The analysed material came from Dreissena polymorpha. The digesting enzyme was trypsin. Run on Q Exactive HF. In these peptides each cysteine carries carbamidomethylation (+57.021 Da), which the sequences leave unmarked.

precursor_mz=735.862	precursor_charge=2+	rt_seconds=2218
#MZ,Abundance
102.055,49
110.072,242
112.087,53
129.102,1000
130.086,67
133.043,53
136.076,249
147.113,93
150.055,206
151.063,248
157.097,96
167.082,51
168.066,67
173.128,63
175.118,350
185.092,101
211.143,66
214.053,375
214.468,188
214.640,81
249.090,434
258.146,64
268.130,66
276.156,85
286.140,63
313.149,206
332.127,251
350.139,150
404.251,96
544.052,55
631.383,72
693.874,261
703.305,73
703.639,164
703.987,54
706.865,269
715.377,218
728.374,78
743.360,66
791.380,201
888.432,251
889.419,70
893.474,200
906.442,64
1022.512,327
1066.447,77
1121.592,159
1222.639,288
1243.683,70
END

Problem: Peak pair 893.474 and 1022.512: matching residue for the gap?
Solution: They sit 129.038 apart, and that matches glutamate (E) (residue mass 129.043).

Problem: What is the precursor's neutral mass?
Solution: The calculation (m/z − 1.00728) × 2 returns 1469.709 Da.

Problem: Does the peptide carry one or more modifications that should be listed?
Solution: Yes, as follows: oxidation on M2.

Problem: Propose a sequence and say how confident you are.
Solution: TM(+15.99)TVEFDNLKEK
Reliability: 99%

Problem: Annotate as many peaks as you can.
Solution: [(147.11, "y1+"), (276.16, "y2+"), (404.25, "y3+"), (631.38, "y5+"), (893.47, "y7+"), (1022.51, "y8+"), (1121.59, "y9+"), (1222.64, "y10+"), (249.09, "b2+"), (350.14, "b3+"), (129.10, "y1-H2O+"), (130.09, "y1-NH3+"), (258.15, "y2-H2O+"), (185.09, "b2-CH4SO+"), (286.14, "b3-CH4SO+"), (332.13, "b3-H2O+"), (102.06, "imm E")]

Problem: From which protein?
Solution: Uncharacterized protein (DPMN_074240, A0A9D4BDW3), residues 308 to 319 (other genes whose proteins hold it: 1).

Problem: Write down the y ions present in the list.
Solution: y1, y2, y3, y5, y7, y8, y9 and y10.

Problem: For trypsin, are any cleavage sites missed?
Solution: 1 altogether: after K10.

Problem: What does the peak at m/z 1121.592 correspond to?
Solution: m/z 1121.592 corresponds to y9+, i.e. the last 9 residues (VEFDNLKEK), charge 1+.